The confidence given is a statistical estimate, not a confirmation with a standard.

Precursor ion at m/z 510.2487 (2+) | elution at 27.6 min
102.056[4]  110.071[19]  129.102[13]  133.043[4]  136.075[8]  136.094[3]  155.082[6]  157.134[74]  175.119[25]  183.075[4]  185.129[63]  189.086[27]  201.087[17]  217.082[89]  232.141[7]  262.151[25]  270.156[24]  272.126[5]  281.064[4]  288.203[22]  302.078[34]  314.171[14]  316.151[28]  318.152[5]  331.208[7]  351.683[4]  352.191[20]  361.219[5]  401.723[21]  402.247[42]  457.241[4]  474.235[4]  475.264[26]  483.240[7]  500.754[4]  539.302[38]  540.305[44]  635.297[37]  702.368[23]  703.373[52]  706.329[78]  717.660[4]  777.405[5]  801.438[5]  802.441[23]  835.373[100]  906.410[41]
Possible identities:
  LAEAC(+57.02)NVSR	firm
Chemical formula: C40H70N14O15S | Error: -3.7 ppm | Share of listed intensity explained: 47% | Backbone bonds with an ion: 8 of 8 | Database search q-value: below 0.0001 | Measured neutral mass: 1018.483 Da | Residues the ladder does not order: none
Fragment ions: y7 835.37 | y6 706.33 | a2 157.13 | b2 185.13 | y8 906.41 | y5 635.30 | y4 475.26 | y2 262.15 | y1 175.12 | internal AE 201.09 | b3 314.17 | y3 361.22 | y5^2 318.15 | internal AEA 272.13 | internal AE-H2O 183.08 | immonium E 102.06 | immonium C(cam) 133.04
Probable co-eluting peptide: SEVYHAVGR (2+, m/z 509.26): b2 217.08 | y2 232.14 | b3 316.15 | y3 331.21 | y4 402.25 | y5 539.30 | y6 702.37 | y7 801.44

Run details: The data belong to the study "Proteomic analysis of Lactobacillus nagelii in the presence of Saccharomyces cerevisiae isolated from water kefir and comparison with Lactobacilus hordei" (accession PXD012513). Recorded for this sample: organism: Liquorilactobacillus hordei; strain: TMW 1.1822; material: whole culture cells; treatment: none (single culture); time: 10 hour; medium: water kefir medium. The peptides come from proteins digested with trypsin. Setup: Q Exactive HF, HCD.